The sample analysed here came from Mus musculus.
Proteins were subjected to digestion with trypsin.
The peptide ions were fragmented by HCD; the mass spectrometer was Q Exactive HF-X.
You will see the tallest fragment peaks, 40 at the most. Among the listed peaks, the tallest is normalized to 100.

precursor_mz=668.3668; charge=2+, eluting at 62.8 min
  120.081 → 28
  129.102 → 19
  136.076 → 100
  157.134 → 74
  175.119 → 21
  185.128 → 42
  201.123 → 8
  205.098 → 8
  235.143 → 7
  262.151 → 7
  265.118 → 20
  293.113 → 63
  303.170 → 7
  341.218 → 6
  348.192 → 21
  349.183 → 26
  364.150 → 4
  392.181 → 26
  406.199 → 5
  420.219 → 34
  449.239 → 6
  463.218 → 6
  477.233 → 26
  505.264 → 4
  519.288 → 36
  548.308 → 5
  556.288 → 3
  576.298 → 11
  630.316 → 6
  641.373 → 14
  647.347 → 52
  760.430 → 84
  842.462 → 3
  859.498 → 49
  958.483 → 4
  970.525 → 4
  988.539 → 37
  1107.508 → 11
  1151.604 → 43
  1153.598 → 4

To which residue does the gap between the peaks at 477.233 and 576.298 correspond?
Gap of 99.065 observed, consistent with residue mass 99.068 for valine (V).

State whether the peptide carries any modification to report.
Nope.

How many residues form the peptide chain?
Number of residues: 12.

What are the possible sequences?
* AIYEVLQVASSR	99%

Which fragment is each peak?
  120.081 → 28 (?)
  129.102 → 19 (?)
  136.076 → 100 (imm Y)
  157.134 → 74 (a2)
  175.119 → 21 (y1)
  185.128 → 42 (b2)
  201.123 → 8 (?)
  205.098 → 8 (?)
  235.143 → 7 (?)
  262.151 → 7 (y2)
  265.118 → 20 (YE-CO internal)
  293.113 → 63 (YE internal)
  303.170 → 7 (?)
  341.218 → 6 (VLQ internal)
  348.192 → 21 (b3)
  349.183 → 26 (y3)
  364.150 → 4 (?)
  392.181 → 26 (YEV internal)
  406.199 → 5 (IYE internal)
  420.219 → 34 (y4)
  449.239 → 6 (a4)
  463.218 → 6 (?)
  477.233 → 26 (b4)
  505.264 → 4 (IYEV internal)
  519.288 → 36 (y5)
  548.308 → 5 (a5)
  556.288 → 3 (?)
  576.298 → 11 (b5)
  630.316 → 6 (y6-NH3)
  641.373 → 14 (?)
  647.347 → 52 (y6)
  760.430 → 84 (y7)
  842.462 → 3 (?)
  859.498 → 49 (y8)
  958.483 → 4 (?)
  970.525 → 4 (b9-NH3)
  988.539 → 37 (y9)
  1107.508 → 11 (?)
  1151.604 → 43 (y10)
  1153.598 → 4 (?)

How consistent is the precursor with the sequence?
Error -0.3 ppm vs. calculated m/z 668.3670.

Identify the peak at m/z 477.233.
The signal at m/z 477.233 corresponds to b4, namely the first 4 residues (AIYE), charge 1+.

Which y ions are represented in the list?
y1, y2, y3, y4, y5, y6, y7, y8, y9 and y10.

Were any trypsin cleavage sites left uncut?
No missed cleavages.